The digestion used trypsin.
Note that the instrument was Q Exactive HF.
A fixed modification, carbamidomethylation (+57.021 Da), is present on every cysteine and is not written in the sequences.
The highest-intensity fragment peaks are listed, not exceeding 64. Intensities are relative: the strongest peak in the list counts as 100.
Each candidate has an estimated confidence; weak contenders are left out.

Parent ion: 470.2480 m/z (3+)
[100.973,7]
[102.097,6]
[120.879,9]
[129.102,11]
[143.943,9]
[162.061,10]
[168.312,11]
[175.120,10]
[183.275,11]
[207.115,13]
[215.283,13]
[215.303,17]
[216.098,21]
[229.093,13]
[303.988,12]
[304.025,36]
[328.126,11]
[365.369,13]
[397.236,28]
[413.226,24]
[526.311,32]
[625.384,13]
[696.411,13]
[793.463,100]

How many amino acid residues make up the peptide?
Residue count: 13.

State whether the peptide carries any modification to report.
No modification to report.

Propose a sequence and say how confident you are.
NTTNNAPAVIHTR (confidence 99%)

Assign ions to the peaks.
175.12 y1, 207.12 y3(2+), 216.10 b2, 229.09 internal NN, 397.24 y7(2+), 413.23 y3, 526.31 y4, 625.38 y5, 696.41 y6, 793.46 y7

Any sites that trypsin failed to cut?
No missed sites.